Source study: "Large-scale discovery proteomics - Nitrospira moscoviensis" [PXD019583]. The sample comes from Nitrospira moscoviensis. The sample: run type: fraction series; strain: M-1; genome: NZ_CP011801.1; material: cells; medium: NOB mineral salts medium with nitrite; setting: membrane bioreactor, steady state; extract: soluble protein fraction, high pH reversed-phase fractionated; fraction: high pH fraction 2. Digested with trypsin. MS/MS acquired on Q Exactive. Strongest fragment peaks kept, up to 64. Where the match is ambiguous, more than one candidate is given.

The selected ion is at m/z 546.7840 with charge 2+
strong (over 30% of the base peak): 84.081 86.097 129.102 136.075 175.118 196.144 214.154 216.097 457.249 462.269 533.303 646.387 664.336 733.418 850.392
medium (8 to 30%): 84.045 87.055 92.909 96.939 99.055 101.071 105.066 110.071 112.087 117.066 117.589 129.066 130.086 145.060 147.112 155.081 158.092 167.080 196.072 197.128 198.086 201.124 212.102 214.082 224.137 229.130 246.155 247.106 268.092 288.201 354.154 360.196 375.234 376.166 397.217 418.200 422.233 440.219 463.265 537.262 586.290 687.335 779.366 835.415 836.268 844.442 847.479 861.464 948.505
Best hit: GSSQSLASSIR
Estimated probability: 99%
Mods: none
Share of listed intensity explained: 37%
Backbone bonds with an ion: 8 of 10
From protein: Response regulatory domain-containing protein (NITMOv2_4039, A0A0K2GHJ5)
Measured neutral mass: 1091.553 Da
Order not shown by the fragments: G1-S2, S3-Q4
Ion assignments:
immonium Q-17: 84.045
immonium L/I: 86.097
immonium Q: 101.071
immonium R-17: 112.087
a2: 117.066
b2: 145.060
y1-17: 158.092
y1: 175.118
b3-18: 214.082
y2: 288.201
y3: 375.234
y8-18^2: 422.233
y4: 462.269
y5: 533.303
y6: 646.387
y7: 733.418
y8-17: 844.442
y9: 948.505